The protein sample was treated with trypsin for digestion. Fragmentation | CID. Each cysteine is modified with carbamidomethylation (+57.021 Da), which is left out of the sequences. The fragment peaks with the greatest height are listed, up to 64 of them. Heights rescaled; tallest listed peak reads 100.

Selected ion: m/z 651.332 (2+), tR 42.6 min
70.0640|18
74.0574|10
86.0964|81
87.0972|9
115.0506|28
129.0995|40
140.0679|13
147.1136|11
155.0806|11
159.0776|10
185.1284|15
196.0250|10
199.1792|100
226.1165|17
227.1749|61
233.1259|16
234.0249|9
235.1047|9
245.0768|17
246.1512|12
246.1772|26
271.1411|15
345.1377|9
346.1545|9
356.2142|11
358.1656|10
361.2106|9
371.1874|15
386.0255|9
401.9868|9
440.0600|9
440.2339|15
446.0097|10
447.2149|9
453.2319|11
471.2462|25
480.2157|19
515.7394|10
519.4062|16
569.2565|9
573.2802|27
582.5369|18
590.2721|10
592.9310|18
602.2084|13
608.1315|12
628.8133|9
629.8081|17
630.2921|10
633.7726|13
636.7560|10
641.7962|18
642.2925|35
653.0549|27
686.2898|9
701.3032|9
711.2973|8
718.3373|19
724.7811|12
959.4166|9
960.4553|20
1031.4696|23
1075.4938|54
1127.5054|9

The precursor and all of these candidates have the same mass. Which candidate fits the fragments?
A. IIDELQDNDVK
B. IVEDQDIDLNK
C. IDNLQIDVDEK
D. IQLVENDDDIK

Option A, IIDELQDNDVK. The counts of b and y ions that match are 9 for A, 2 for B, 1 for C and 1 for D.

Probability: 99%
What each peak is: imm. L/I = 86.0964 | y1 = 147.1136 | a2 = 199.1792 | b2 = 227.1749 | y2 = 246.1772 | y3 = 361.2106 | b4-H2O = 453.2319 | b4 = 471.2462 | y5 = 590.2721 | y6-NH3 = 701.3032 | y6 = 718.3373 | y8 = 960.4553 | y9 = 1075.4938